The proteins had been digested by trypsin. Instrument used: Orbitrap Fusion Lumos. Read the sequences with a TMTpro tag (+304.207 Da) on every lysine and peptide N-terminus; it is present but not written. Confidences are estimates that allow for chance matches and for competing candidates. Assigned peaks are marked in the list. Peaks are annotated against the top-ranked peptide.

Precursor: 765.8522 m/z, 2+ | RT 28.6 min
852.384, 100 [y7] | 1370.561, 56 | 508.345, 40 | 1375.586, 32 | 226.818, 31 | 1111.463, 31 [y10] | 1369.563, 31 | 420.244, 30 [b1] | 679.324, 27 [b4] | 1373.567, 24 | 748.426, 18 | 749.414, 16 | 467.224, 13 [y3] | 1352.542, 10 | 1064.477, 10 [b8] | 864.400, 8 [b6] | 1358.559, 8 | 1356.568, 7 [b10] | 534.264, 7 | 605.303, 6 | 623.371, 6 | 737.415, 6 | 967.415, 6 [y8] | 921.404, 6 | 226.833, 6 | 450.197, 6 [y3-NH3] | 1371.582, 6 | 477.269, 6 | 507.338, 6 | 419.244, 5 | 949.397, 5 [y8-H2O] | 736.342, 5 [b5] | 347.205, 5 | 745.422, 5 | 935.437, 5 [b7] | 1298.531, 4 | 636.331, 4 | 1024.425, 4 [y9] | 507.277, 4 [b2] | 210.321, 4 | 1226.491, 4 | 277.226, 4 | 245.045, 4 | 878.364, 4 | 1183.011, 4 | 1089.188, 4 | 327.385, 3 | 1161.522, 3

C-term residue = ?
Arginine (R)

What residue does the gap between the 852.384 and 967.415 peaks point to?
They sit 115.031 apart, and that matches asparagine (N) with deamidation (residue mass 115.027).

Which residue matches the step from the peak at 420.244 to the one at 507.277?
The spacing comes out at 87.033. That corresponds to serine (S), residue mass 87.032.

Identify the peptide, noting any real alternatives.
DSGN(deam)GQAEYER (confident)